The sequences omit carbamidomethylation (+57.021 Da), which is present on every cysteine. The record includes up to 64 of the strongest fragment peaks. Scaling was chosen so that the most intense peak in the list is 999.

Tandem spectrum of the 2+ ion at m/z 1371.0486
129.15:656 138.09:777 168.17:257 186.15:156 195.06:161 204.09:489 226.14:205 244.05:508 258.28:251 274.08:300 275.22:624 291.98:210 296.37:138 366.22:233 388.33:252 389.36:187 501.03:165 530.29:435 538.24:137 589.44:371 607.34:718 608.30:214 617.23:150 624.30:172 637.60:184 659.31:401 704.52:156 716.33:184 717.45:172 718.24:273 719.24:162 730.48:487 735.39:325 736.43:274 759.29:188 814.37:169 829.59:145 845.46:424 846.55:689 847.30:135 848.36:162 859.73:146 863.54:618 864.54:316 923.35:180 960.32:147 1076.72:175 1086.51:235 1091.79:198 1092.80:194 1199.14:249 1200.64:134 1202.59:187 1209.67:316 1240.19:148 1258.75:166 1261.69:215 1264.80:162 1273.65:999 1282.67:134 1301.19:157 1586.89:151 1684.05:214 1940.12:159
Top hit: FTDKDQQPS[+79.9663]GS[+79.9663]EGEDDDAEAALKK (prob. 0.99)
PTMs: phosphorylation on S9 and phosphorylation on S11
Molecular formula: C106H167N29O52P2
Theoretical neutral mass: 2740.0790 Da
Mass error: +1.3 ppm
Bond coverage: 11 of 23
Organism: Homo sapiens
Assigned peaks: 129.15 [y1-18]; 258.28 [y2-17]; 275.22 [y2]; 388.33 [y3]; 530.29 [y5]; 607.34 [b5]; 608.30 [b5 M+1]; 659.31 [y6]; 718.24 [b6-17]; 719.24 [b6-17 M+1]; 730.48 [y7]; 735.39 [b6]; 845.46 [y8]; 863.54 [b7]; 864.54 [b7 M+1]; 960.32 [b8]; 1076.72 [y20-98^2+]; 1086.51 [b10-98]; 1261.69 [y12]

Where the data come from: Sample organism: Homo sapiens. The sample: material: fresh frozen brain tissue; clinical group: glioblastoma multiforme. The data come from Orbitrap Fusion Lumos. MS2 resolution: low (0.5 m/z tolerance).